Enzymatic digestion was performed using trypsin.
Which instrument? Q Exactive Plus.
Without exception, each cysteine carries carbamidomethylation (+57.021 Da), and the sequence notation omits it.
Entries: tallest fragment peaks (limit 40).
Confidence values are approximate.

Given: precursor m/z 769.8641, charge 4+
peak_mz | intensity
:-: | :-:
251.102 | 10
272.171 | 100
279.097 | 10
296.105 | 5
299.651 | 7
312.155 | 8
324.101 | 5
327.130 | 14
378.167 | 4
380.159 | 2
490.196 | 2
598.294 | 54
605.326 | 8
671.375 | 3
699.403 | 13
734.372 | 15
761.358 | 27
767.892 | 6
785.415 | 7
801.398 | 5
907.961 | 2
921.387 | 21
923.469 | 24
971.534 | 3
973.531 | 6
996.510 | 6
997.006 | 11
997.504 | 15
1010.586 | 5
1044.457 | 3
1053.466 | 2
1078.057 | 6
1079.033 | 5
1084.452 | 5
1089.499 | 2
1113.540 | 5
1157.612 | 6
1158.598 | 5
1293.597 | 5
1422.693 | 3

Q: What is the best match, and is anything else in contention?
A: DYVKVEPEADFKLPVDFYCYPNDPR (confident)

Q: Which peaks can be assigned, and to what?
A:
251.10	a2
272.17	y2
279.10	b2
296.11	internal YC-CO
299.65	y5^2
312.16	internal PVD
324.10	internal YC
327.13	internal PND
378.17	b3
490.20	internal YPND
598.29	y5
605.33	b5
734.37	b6
761.36	y6
767.89	b13^2
921.39	y7
923.47	b16^2
997.01	b17^2
997.50	b17^2+i
1084.45	y8
1293.60	b11

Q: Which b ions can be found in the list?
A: b2, b3, b5, b6, b11, b13, b16 and b17.

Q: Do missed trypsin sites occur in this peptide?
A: Missed after K4 and K12; count 2.

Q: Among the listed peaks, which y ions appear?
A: y2, y5, y6, y7 and y8.